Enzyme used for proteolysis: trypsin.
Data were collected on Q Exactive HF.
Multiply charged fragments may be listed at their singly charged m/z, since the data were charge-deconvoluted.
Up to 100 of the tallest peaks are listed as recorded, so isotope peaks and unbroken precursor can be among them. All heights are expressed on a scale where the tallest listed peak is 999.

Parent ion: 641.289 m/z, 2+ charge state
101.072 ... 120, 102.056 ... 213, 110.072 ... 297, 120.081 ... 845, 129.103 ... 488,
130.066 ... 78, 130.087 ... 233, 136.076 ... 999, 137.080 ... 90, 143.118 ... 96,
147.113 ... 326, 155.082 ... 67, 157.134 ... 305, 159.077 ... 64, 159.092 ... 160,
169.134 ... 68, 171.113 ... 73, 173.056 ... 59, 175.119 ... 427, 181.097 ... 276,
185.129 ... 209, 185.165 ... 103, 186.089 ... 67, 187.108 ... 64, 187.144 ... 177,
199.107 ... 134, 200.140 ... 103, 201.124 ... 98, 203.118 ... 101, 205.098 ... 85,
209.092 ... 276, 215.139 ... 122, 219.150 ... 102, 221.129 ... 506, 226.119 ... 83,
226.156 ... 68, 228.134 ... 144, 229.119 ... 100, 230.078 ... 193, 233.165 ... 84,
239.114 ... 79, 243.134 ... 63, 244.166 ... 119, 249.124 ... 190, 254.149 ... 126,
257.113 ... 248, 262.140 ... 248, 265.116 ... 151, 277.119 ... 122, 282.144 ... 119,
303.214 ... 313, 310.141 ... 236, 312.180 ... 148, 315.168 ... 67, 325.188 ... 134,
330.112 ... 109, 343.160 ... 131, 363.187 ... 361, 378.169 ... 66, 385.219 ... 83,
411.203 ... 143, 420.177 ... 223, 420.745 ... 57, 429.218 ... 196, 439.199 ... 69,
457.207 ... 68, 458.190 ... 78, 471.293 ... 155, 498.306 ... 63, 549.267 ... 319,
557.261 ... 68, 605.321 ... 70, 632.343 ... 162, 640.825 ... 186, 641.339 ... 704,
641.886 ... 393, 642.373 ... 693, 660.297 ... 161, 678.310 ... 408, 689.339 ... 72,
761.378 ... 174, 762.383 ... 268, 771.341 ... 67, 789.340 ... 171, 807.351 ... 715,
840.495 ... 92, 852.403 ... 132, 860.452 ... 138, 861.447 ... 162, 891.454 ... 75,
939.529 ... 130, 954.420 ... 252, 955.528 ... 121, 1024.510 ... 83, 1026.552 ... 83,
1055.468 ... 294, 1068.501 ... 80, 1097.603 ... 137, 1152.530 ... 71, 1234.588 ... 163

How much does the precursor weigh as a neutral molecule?
1280.563 Da [(m/z − 1.00728) × 2].

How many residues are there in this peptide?
10 residues long.

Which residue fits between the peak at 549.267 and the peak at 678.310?
The step is 129.043; glutamate (E) has residue mass 129.043 and matches it.

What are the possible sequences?
EPTFEEWTDK (90%)

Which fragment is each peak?
| m/z | ion |
|---|---|
| 102.056 | a1 |
| 120.081 | imm F |
| 129.103 | y1-H2O |
| 130.087 | y1-NH3 |
| 147.113 | y1 |
| 159.092 | imm W |
| 199.107 | a2 |
| 209.092 | b2-H2O |
| 262.140 | y2 |
| 310.141 | b3-H2O |
| 363.187 | y3 |
| 378.169 | internal TFE |
| 457.207 | b4-H2O |
| 549.267 | y4 |
| 660.297 | y5-H2O |
| 678.310 | y5 |
| 789.340 | y6-H2O |
| 807.351 | y6 |
| 954.420 | y7 |
| 1055.468 | y8 |
| 1152.530 | y9 |